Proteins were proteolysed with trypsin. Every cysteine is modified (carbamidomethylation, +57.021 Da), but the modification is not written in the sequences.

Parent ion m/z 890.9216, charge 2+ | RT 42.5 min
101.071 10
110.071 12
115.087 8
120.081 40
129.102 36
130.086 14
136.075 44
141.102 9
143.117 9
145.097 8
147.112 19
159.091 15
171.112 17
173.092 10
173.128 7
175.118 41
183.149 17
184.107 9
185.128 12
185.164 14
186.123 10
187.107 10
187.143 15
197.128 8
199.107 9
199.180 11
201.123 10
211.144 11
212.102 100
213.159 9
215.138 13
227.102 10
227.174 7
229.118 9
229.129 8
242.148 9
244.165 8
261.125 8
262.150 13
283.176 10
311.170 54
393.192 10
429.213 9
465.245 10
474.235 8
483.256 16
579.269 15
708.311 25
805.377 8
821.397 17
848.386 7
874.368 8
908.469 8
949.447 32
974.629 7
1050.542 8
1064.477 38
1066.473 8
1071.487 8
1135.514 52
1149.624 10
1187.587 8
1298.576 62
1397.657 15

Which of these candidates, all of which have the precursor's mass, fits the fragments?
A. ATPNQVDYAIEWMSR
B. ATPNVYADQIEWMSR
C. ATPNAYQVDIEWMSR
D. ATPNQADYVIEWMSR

B, which is ATPNVYADQIEWMSR. Number of matched b and y ions: 8 for A, 13 for B, 8 for C and 8 for D.

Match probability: 99%
Annotated peaks: immonium Q = 101.071; immonium Y = 136.075; a2 = 145.097; immonium W = 159.091; b2 = 173.092; y1 = 175.118; a3 = 242.148; y2 = 262.150; int(PNV) = 311.170; y3 = 393.192; int(IEW) = 429.213; b5-H2O = 465.245; int(PNVY) = 474.235; b5 = 483.256; y4 = 579.269; y5 = 708.311; y6 = 821.397; y7 = 949.447; y8 = 1064.477; y9 = 1135.514; y10 = 1298.576; y11 = 1397.657